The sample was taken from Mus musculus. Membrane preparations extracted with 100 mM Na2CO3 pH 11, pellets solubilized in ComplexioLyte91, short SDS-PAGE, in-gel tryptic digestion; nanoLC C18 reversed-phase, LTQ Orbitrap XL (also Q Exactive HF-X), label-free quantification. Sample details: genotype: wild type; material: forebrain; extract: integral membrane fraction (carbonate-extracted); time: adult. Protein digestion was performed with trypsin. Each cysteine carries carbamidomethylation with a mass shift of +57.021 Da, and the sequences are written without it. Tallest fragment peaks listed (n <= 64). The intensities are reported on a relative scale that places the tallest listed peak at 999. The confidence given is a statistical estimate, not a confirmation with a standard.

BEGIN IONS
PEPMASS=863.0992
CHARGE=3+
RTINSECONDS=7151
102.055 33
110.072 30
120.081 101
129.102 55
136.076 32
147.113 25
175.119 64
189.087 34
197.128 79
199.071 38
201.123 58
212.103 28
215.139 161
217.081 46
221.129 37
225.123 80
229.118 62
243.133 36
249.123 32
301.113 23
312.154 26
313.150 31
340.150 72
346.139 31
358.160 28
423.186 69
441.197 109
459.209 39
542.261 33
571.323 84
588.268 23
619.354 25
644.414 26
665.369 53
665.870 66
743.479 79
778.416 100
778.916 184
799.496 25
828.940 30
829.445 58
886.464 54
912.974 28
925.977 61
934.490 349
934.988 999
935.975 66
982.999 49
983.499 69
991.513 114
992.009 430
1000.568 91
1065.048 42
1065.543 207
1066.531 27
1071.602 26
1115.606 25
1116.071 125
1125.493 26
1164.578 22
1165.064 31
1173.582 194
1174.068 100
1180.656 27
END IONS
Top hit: ELDTFNPNTPEWREDVGLVVTR
Probability: 99%
Other contenders: none
Mods: none | Monoisotopic mass: 2586.2714 Da | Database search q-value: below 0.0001 | From protein: VPS10 domain-containing receptor SorCS2 (Sorcs2, Q9EPR5) | Precursor neutral mass: 2586.276 Da | Order not fixed by the main ion series: E1-L2, P7-N8, P10-E11, W12-D15, G17-T21
Ion assignments:
| m/z | ion |
|---|---|
| 102.055 | a1 |
| 120.081 | Imm-F |
| 175.119 | y1 |
| 215.139 | a2 |
| 225.123 | b2-H2O |
| 243.133 | b2 |
| 313.150 | int(PNT) |
| 340.150 | b3-H2O |
| 358.160 | b3 |
| 441.197 | b4-H2O |
| 459.209 | b4 |
| 588.268 | b5-H2O |
| 644.414 | y6 |
| 665.369 | y11(2+) |
| 665.870 | y11(2+) isotope |
| 743.479 | y7 |
| 778.416 | y13(2+) |
| 778.916 | y13(2+) isotope |
| 828.940 | y14(2+) |
| 829.445 | y14(2+) isotope |
| 925.977 | y16-NH3(2+) |
| 934.490 | y16(2+) |
| 982.999 | y17-NH3(2+) |
| 983.499 | y17-NH3(2+) isotope |
| 991.513 | y17(2+) |
| 1065.048 | y18(2+) |
| 1164.578 | y20-NH3(2+) |